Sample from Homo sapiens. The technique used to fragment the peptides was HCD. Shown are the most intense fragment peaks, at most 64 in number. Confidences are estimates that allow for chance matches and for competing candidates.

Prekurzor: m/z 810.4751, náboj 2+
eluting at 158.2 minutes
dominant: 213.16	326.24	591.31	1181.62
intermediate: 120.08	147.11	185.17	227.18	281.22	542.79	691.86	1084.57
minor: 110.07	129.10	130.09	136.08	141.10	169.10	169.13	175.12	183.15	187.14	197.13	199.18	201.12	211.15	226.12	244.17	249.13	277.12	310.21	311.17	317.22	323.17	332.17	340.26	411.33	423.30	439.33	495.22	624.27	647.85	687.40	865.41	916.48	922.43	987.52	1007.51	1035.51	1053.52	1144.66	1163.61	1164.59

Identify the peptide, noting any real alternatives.
VLLLPPAGGDELQGIK (99%)

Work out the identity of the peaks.
- 147.11: y1+
- 317.22: y3+
- 687.40: y6+
- 916.48: y9+
- 987.52: y10+
- 1084.57: y11+
- 542.79: y11++
- 1181.62: y12+
- 591.31: y12++
- 647.85: y13++
- 213.16: b2+
- 326.24: b3+
- 439.33: b4+
- 129.10: y1-H2O+
- 130.09: y1-NH3+
- 1163.61: y12-H2O+
- 1164.59: y12-NH3+
- 185.17: a2+
- 411.33: a4+
- 141.10: PA-CO internal
- 169.10: PA internal
- 183.15: LP-CO internal
- 199.18: LL-CO internal
- 211.15: LP internal
- 226.12: PAG internal
- 227.18: LL internal
- 323.17: PPAG internal
- 340.26: LLL internal
- 495.22: PPAGGD internal

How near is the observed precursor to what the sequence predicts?
Since the calculated m/z is 810.4720, the error works out to +3.8 ppm.

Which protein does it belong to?
Methylmalonic aciduria type A protein, mitochondrial (MMAA, Q8IVH4), residues 261 to 276.